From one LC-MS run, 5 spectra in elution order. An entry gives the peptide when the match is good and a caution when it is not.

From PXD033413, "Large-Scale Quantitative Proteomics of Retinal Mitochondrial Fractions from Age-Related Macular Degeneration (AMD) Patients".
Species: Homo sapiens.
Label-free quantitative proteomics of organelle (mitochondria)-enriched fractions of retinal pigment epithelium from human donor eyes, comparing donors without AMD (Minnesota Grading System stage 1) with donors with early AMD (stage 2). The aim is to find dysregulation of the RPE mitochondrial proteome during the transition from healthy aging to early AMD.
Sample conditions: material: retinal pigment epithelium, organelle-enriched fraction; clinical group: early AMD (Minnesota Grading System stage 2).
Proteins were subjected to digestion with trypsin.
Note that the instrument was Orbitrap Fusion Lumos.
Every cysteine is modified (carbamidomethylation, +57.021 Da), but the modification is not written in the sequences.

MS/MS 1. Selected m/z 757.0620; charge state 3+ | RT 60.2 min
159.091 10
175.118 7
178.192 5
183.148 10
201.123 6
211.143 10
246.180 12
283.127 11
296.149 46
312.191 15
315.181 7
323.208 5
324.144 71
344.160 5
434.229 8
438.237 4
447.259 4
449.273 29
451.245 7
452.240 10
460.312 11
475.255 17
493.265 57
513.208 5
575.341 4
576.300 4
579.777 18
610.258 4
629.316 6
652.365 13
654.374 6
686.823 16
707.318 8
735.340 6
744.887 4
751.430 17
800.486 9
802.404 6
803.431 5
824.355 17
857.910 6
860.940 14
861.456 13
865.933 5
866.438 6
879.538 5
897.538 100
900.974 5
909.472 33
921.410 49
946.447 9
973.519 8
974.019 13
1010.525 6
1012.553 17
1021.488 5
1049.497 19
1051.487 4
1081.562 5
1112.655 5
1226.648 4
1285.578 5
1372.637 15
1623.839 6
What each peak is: 246.18 (y(2)), 460.31 (y(4)), 575.34 (y(5)), 800.49 (y(7)), 897.54 (y(8)), 449.27 (y(8) 2+), 1012.55 (y(9)), 1226.65 (y(11)), 1623.84 (y(14)), 860.94 (y(15) 2+), 909.47 (y(16) 2+), 973.52 (y(17) 2+), 324.14 (b(2)), 452.24 (b(3)), 579.78 (b(9) 2+), 629.32 (b(10) 2+), 1372.64 (b(11)), 686.82 (b(11) 2+), 434.23 (b(3)-H2O), 296.15 (a(2)), 315.18 (internal WK), 323.21 (internal KPP), 513.21 (internal PWND), 610.26 (internal PPWND), 652.37 (internal PPKDTI), 707.32 (internal PPPWND), 159.09 (Imm-W), 974.02 (y(17) 2+ iso1)
Peptide call: HWKPPPWNDVDPPKDTIVK
Probability correct: 99%
Monoisotopic mass: 2268.1691 Da
Backbone bonds with an ion: 12 of 18

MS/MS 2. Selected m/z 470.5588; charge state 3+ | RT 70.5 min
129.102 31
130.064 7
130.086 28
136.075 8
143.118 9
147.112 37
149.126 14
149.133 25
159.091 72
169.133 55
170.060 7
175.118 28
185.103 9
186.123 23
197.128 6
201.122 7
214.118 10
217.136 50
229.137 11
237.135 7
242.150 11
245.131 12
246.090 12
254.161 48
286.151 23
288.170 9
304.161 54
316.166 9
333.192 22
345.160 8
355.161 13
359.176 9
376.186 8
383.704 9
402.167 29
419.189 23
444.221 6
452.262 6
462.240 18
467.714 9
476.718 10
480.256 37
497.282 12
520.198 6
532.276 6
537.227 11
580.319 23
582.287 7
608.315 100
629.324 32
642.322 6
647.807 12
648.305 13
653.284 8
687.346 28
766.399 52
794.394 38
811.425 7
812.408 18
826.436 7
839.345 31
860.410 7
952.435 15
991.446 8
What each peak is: none made
Peptide call: not identified

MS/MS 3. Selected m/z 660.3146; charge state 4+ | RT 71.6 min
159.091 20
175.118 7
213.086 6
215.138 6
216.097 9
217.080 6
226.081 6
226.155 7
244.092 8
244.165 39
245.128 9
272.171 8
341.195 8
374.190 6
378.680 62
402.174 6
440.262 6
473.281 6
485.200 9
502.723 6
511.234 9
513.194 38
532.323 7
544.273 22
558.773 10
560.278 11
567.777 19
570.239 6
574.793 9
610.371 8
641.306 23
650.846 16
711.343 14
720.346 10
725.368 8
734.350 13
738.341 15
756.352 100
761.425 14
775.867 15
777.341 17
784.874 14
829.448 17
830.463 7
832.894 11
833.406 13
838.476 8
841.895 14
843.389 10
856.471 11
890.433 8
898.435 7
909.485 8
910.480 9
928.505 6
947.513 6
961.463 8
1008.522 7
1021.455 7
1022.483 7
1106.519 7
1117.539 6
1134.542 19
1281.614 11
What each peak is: 244.17 (y(2)), 544.27 (y(6)), 756.35 (y(8)), 378.68 (y(8) 2+), 843.39 (y(9)), 570.24 (b(6)), 1021.46 (b(10)), 511.23 (b(10) 2+), 1134.54 (b(11)), 567.78 (b(11) 2+), 1281.61 (b(12)), 641.31 (b(12) 2+), 734.35 (b(13) 2+), 784.87 (b(14) 2+), 841.90 (b(15) 2+), 898.44 (b(16) 2+), 226.16 (y(2)-H2O), 738.34 (y(8)-H2O), 502.72 (b(10)-NH3 2+), 558.77 (b(11)-H2O 2+), 775.87 (b(14)-H2O 2+), 832.89 (b(15)-H2O 2+), 213.09 (internal PN(+0.98)), 216.10 (internal TN), 226.08 (internal GGE-H2O), 244.09 (internal GGE), 402.17 (internal WTN), 513.19 (internal PN(+0.98)GGGE), 159.09 (Imm-W)
Peptide call: FNGGGHINHSIFWTNLSPN(+0.98)GGGEPK
Probability correct: 90%
Monoisotopic mass: 2637.2360 Da
Backbone bonds with an ion: 11 of 24

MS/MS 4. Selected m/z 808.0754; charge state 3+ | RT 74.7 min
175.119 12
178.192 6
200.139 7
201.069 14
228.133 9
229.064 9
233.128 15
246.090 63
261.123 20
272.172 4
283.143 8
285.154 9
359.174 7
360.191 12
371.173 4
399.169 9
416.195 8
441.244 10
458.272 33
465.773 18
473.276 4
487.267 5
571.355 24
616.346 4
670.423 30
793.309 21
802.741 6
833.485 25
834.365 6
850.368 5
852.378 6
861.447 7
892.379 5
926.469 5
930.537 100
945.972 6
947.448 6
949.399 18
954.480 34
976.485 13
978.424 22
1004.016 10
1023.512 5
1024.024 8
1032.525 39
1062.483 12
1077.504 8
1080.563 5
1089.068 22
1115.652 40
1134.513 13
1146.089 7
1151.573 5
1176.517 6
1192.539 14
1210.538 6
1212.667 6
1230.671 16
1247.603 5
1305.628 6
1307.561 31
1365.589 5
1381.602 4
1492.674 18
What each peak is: 175.12 (y(1)), 458.27 (y(4)), 571.36 (y(5)), 670.42 (y(6)), 833.49 (y(7)), 930.54 (y(8)), 465.77 (y(8) 2+), 1115.65 (y(10)), 1230.67 (y(11)), 954.48 (y(17) 2+), 1004.02 (y(18) 2+), 1032.53 (y(19) 2+), 1089.07 (y(20) 2+), 1146.09 (y(21) 2+), 246.09 (b(2)), 359.17 (b(3)), 416.20 (b(4)), 1077.50 (b(10)), 1192.54 (b(11)), 1307.56 (b(12)), 1492.67 (b(14)), 441.24 (y(4)-NH3), 1212.67 (y(11)-H2O), 945.97 (y(17)-NH3 2+), 1023.51 (y(19)-H2O 2+), 1080.56 (y(20)-NH3 2+), 229.06 (b(2)-NH3), 399.17 (b(4)-NH3), 200.14 (internal NL-CO), 228.13 (internal NL), 233.13 (internal PY-CO), 261.12 (internal PY), 285.15 (internal NLG), 360.19 (internal PYV), 473.28 (internal PYVL)
Peptide call: MNLGVGAYRDDN(+0.98)GKPYVLPSVR
Probability correct: 99%
Monoisotopic mass: 2421.2111 Da
Backbone bonds with an ion: 14 of 21

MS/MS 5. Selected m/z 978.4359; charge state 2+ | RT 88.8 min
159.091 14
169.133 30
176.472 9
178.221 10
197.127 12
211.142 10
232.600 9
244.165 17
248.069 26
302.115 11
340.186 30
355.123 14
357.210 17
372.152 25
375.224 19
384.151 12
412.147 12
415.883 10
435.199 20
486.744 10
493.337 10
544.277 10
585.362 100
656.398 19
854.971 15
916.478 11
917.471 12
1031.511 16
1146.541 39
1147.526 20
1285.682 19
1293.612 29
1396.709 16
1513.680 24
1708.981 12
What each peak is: 375.22 (y(3)), 585.36 (y(5)), 656.40 (y(6)), 916.48 (y(8)), 1031.51 (y(9)), 1146.54 (y(10)), 1293.61 (y(11)), 1513.68 (y(13)), 372.15 (b(4)), 357.21 (y(3)-H2O), 355.12 (b(4)-NH3), 211.14 (internal PI), 340.19 (internal PIE)
Peptide call: AANDAGYFN(+0.98)DEMAPIEVK
Probability correct: 99%
Monoisotopic mass: 1954.8619 Da
Backbone bonds with an ion: 9 of 17